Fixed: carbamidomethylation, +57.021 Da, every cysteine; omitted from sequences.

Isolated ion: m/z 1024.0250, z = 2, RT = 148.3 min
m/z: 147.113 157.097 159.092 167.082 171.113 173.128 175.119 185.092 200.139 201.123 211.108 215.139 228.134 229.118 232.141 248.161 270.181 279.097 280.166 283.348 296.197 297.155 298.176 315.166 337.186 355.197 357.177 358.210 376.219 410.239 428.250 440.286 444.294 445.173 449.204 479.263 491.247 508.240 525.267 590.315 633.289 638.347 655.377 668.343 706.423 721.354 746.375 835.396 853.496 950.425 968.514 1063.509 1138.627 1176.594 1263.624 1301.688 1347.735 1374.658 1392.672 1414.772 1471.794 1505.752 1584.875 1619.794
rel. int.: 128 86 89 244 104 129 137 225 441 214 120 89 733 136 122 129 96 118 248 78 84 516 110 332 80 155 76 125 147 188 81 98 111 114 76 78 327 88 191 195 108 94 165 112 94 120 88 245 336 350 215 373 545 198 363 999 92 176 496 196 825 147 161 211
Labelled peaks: 147.113 [y1 +K] | 248.161 [y2 +T] | 376.219 [y3 +Q] | 491.247 [y4 +D] | 590.315 [y5 +V] | 721.354 [y6 +M] | 835.396 [y7 +N] | 950.425 [y8 +D] | 1063.509 [y9 +I] | 1176.594 [y10 +L] | 1263.624 [y11 +S] | 1392.672 [y12 +E] | 1505.752 [y13 +I] | 1619.794 [y14 +N] | 228.134 [b2 +NL] | 315.166 [b3 +S] | 428.250 [b4 +L] | 655.377 [b6 +NI] | 358.210 [y3-H2O] | 1374.658 [y12-H2O] | 211.108 [b2-NH3] | 297.155 [b3-H2O] | 410.239 [b4-H2O] | 525.267 [b5-NH3] | 638.347 [b6-NH3] | 200.139 [a2] | 173.128 [internal-LS-CO] | 201.123 [internal-LS] | 229.118 [internal-ID] | 357.177 [internal-NIE]
Sequence: NLSLNIESLIDNMVDQTK
Match confidence: 0.99
Modified residues: none
Mass error: +2.5 ppm
Share of listed intensity explained: 53%
Cleavages seen: 16 of 17
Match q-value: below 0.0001
Observed mass: 2046.035 Da
Order taken from the database: N1-L2

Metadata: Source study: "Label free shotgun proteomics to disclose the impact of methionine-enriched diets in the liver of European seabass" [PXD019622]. This one is from Dicentrarchus labrax. Experimental condition: material: liver; time: 85 days of feeding. Digestion enzyme: trypsin. Instrument for these spectra: Q Exactive.